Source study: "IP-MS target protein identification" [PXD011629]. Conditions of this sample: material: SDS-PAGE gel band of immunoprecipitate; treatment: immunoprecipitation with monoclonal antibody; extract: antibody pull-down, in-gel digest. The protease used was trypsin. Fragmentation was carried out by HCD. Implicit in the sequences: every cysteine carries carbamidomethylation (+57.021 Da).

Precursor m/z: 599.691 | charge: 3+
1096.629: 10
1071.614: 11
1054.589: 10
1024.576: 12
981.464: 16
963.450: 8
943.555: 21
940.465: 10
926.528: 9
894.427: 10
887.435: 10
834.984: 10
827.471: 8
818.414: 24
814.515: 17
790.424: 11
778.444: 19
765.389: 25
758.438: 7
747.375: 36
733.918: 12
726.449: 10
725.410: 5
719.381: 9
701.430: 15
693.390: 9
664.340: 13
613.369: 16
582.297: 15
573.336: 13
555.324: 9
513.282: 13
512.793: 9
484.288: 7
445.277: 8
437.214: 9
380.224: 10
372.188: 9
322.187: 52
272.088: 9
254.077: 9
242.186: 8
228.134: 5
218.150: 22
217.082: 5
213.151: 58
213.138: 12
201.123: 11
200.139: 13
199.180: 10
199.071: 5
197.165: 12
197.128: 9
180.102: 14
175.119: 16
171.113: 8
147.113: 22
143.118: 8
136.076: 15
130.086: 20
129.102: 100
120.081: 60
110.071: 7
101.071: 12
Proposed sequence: KLGINSLQELKQNIAK
Chance of being right: 99%
Modified residues: none
Elemental formula: C79H141N23O24
Monoisotopic mass: 1796.0520 Da
Intensity explained: 42%
Bond coverage: 13 of 15
Source protein: Tumor protein D52 (TPD52, P55327)
Location: 110-125
Neutral mass: 1796.051 Da
Labelled peaks: y1 at 147.113, y2 at 218.150, y4 at 445.277, y5 at 573.336, y6 at 701.430, y7 at 814.515, y8 at 943.555, y9 at 1071.614, y12++ at 693.390, y14++ at 778.444, y15++ at 834.984, b2 at 242.186, b6 at 613.369, b7 at 726.449, b10 at 1096.629, b13++ at 733.918, y1-H2O at 129.102, y1-NH3 at 130.086, y2-H2O at 200.139, y2-NH3 at 201.123, y8-NH3 at 926.528, y9-NH3 at 1054.589, b13-NH3++ at 725.410, int(GINS) at 372.188, int(LKQN) at 484.288, immonium Q at 101.071
Apparently also in the isolation window: RLQDSFASETNLDFR, charge 3, m/z 600.30; its peaks: y1 at 175.119, y2 at 322.187, y3 at 437.214, y5 at 664.340, b6 at 747.375, y6 at 765.389, b7 at 818.414, y7 at 894.427, y8 at 981.464